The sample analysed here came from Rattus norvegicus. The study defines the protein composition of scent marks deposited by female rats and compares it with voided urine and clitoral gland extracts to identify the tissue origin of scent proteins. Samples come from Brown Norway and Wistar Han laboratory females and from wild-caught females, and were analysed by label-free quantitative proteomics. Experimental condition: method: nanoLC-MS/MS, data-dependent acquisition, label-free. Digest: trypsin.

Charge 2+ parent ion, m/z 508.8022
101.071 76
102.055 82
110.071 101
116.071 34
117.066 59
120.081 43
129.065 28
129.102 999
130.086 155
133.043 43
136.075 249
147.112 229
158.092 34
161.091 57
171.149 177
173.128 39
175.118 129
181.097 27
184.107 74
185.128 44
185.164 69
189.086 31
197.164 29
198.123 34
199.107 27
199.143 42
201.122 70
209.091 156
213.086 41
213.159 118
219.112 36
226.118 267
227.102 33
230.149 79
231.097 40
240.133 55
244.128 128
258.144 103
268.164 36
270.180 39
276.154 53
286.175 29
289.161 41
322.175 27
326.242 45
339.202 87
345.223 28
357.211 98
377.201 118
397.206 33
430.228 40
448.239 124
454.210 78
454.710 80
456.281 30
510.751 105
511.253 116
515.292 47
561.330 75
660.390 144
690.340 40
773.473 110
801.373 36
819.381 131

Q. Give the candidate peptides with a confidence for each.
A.
- DKLVLATEK (0.99)

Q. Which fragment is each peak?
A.
  147.112 y(1)
  276.154 y(2)
  377.201 y(3)
  448.239 y(4)
  660.390 y(6)
  773.473 y(7)
  244.128 b(2)
  357.211 b(3)
  456.281 b(4)
  129.102 y(1)-H2O
  130.086 y(1)-NH3
  258.144 y(2)-H2O
  430.228 y(4)-H2O
  226.118 b(2)-H2O
  227.102 b(2)-NH3
  339.202 b(3)-H2O
  268.164 internal LAT-H2O
  286.175 internal LAT
  326.242 internal LVL
  102.055 immonium E

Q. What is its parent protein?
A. Angiotensinogen (Agt, P01015), residues 77 to 85.

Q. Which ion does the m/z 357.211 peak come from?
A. The ion b(3) accounts for m/z 357.211: the first 3 residues (DKL), charge 1+.

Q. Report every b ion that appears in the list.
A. b2, b3 and b4.

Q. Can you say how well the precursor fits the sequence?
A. The error is -1.5 ppm, given a calculated m/z of 508.8030.